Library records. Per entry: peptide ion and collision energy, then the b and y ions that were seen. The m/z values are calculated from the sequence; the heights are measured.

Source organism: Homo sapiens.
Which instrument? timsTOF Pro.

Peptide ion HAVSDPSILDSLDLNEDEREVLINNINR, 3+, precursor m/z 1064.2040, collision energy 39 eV
- [308.172, 93] [b3]
- [395.204, 100] [b4]
- [510.231, 76] [b5]
- [516.289, 89] [y4]
- [607.283, 25] [b6]
- [742.894, 46] [y12^2]
- [807.400, 33] [b8]
- [1078.551, 62] [y18^2]
- [1168.056, 97] [b21^2]
- [1341.191, 47] [y23^2]
- [1442.220, 55] [y25^2]
- [1491.754, 67] [y26^2]

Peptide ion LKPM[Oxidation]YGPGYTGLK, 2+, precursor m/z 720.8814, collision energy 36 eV
- [260.197, 100] [y2]
- [317.218, 71] [y3]
- [418.266, 71] [y4]
- [649.338, 16] [b5]
- [706.359, 65] [b6]
- [735.404, 88] [y7]
- [792.425, 35] [y8]
- [803.412, 83] [b7]
- [860.433, 48] [b8]
- [955.488, 88] [y9]
- [1199.577, 94] [y11]

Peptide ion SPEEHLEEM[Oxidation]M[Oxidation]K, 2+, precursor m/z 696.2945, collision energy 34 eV
- [294.148, 46] [y2]
- [314.135, 36] [b3]
- [441.184, 29] [y3]
- [443.177, 27] [b4]
- [570.226, 53] [y4]
- [580.236, 67] [b5]
- [693.320, 64] [b6]
- [699.269, 78] [y5]
- [812.353, 38] [y6]
- [822.363, 64] [b7]
- [949.412, 100] [y7]
- [951.405, 50] [b8]
- [1098.441, 10] [b9]
- [1207.497, 39] [y9]
- [1245.476, 44] [b10]

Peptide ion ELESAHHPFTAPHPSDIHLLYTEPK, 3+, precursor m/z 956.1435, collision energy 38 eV
- [244.166, 48] [y2]
- [474.256, 32] [y4]
- [610.788, 55] [b11^2]
- [637.319, 35] [y5]
- [659.315, 46] [b12^2]
- [667.305, 35] [b6]
- [706.875, 49] [y12^2]
- [750.403, 45] [y6]
- [776.371, 9] [b14^2]
- [804.363, 48] [b7]
- [823.930, 48] [y14^2]
- [859.449, 37] [y15^2]
- [863.487, 21] [y7]
- [877.400, 52] [b16^2]
- [1000.546, 8] [y8]
- [1002.472, 68] [b18^2]
- [1032.033, 46] [y18^2]
- [1059.014, 25] [b19^2]
- [1100.563, 100] [y19^2]
- [1169.092, 30] [y20^2]
- [1197.087, 56] [b21^2]
- [1248.127, 30] [y22^2]
- [1312.648, 43] [y23^2]

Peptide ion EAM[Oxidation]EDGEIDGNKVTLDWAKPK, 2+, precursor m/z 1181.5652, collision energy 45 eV
- [592.192, 79] [b5]
- [629.377, 92] [y5]
- [649.213, 60] [b6]
- [744.404, 37] [y6]
- [778.256, 53] [b7]
- [958.536, 13] [y8]
- [1006.367, 100] [b9]

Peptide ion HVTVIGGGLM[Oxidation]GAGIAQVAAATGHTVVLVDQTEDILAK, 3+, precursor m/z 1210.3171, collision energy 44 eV
- [237.135, 100] [b2]
- [437.251, 44] [b4]
- [550.335, 50] [b5]
- [607.356, 44] [b6]
- [688.388, 50] [y6]
- [834.483, 40] [b9]
- [981.519, 29] [b10]
- [1026.552, 21] [y20^2]
- [1109.577, 26] [b12]
- [1131.589, 26] [y10]
- [1143.605, 50] [b25^2]
- [1299.215, 41] [b28^2]
- [1680.917, 23] [y15]